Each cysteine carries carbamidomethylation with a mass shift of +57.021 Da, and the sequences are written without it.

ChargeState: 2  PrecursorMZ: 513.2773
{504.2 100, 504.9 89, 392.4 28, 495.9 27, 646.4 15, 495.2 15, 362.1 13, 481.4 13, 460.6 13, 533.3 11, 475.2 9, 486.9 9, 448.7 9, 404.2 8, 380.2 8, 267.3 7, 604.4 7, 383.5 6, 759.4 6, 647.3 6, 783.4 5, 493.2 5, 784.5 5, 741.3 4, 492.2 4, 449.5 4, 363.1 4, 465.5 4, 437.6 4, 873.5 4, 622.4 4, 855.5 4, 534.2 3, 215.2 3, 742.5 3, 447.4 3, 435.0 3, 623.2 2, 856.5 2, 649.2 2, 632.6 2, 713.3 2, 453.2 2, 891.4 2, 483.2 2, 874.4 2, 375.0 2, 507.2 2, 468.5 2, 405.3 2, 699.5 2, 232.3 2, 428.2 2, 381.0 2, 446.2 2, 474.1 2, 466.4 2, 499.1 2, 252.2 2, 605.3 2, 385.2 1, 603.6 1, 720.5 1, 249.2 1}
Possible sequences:
  EIHLEHNK(+6.02) (0.99)
Modified residues: a heavy SILAC label on K8
Share of listed intensity explained: 48%
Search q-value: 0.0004
Organism: Mus musculus
Neutral mass: 1024.540 Da
Interpreted peaks:
  215.2 a2
  362.1 b3-H2O
  380.2 b3
  381.0 b3 iso1
  392.4 y6^2+
  404.2 y3
  405.3 y3 iso1
  448.7 y7^2+
  493.2 b4
  504.2 p-H2O^2+
  533.3 y4
  534.2 y4 iso1
  604.4 b5-H2O
  605.3 b5-H2O iso1
  622.4 b5
  646.4 y5
  647.3 y5 iso1
  741.3 b6-H2O
  742.5 b6-H2O iso1
  759.4 b6
  783.4 y6
  873.5 b7
  874.4 b7 iso1

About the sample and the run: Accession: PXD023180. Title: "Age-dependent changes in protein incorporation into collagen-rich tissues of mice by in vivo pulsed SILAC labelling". In terms of species, the sample is from Mus musculus. Experimental condition: treatment: pulsed SILAC heavy lysine diet. Proteolytic enzyme: trypsin. Peptide fragmentation: CID. Fragment tolerance: 0.5 m/z.